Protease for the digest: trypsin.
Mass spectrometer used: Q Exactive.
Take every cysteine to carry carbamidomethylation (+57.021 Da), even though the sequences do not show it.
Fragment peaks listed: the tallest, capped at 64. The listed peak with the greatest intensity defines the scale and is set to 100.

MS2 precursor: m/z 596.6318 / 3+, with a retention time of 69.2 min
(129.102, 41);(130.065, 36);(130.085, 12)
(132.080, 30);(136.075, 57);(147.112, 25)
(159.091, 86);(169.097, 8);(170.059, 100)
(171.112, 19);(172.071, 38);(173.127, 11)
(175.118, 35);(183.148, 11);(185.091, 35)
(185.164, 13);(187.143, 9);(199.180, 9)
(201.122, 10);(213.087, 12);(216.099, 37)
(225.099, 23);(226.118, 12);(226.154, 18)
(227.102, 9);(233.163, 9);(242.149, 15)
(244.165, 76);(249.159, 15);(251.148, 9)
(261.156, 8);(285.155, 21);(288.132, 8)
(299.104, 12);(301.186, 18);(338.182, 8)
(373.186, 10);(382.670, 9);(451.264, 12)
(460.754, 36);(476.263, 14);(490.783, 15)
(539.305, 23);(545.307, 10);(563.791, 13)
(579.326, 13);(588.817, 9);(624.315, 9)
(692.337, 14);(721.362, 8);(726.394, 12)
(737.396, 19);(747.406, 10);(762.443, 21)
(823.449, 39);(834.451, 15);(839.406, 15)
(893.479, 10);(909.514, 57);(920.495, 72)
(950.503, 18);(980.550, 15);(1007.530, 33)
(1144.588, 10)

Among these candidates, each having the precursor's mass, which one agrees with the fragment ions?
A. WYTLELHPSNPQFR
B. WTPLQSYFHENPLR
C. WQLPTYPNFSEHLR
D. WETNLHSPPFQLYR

D (WETNLHSPPFQLYR).

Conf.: 0.99
Ions assigned: imm Y at 136.075, imm W at 159.091, y1 at 175.118, a2 at 288.132, y2 at 338.182, int(PFQ) at 373.186, b6-NH3²⁺ at 382.670, y3 at 451.264, y7²⁺ at 460.754, y9-H2O²⁺ at 563.791, y4 at 579.326, y5 at 726.394, y6 at 823.449, y7 at 920.495, y8 at 1007.530, y9 at 1144.588